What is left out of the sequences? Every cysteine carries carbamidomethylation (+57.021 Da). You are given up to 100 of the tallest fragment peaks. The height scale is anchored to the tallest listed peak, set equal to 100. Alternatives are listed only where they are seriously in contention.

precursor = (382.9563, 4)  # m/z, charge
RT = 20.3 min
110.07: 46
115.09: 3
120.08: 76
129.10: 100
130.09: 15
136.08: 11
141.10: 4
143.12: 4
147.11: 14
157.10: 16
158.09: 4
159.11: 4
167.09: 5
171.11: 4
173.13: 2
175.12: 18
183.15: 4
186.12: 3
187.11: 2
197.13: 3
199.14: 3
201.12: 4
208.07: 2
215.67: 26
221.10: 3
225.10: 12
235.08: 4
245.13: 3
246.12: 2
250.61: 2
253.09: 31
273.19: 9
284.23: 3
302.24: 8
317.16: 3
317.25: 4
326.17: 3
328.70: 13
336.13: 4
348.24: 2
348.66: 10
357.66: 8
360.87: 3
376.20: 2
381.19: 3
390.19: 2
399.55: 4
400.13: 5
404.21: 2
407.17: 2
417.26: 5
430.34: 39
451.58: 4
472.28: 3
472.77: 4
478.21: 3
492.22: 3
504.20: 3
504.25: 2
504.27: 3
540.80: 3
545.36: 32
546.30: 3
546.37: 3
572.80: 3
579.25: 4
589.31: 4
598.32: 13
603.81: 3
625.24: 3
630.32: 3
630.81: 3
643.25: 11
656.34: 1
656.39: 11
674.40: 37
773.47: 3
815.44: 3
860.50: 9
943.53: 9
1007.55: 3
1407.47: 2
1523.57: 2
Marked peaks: imm H 110.07 | y1-H2O 129.10 | y1-NH3 130.09 | a2 143.12 | y1 147.11 | b2 171.11 | y3++ 215.67 | y4++ 273.19 | y2 317.25 | y5-H2O++ 328.70 | internal DHM[+15.9949] 400.13 | y3 430.34 | y8-CH4SO++ 472.28 | b5-H2O 504.25 | y8++ 504.27 | y9-CH4SO++ 540.80 | y4 545.36 | y9++ 572.80 | y10-CH4SO++ 598.32 | y10++ 630.32 | y10++ isotope 630.81 | y5-H2O 656.39 | y5 674.40 | y6 773.47 | y7 860.50 | y8 1007.55
ID: IGVDHM[+15.9949]SVEDLK[+42.0470]K (high)
Error: -0.4 ppm
Intensity explained: 54%
Backbone bonds with an ion: 11 of 12
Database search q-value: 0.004
Organism: Phaeodactylum tricornutum
Measured neutral mass: 1527.796 Da
Order taken from the database: I1-G2

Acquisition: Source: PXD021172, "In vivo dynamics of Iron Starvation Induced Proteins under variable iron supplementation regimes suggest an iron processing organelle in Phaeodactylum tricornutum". Sample organism: Phaeodactylum tricornutum. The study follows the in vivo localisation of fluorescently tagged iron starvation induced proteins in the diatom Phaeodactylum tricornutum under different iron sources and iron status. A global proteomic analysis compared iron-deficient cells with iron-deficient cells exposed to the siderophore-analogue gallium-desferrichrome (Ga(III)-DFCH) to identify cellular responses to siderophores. Conditions of this sample: material: cells. The proteins were cleaved with trypsin. Measurements were performed with Q Exactive Plus as the instrument.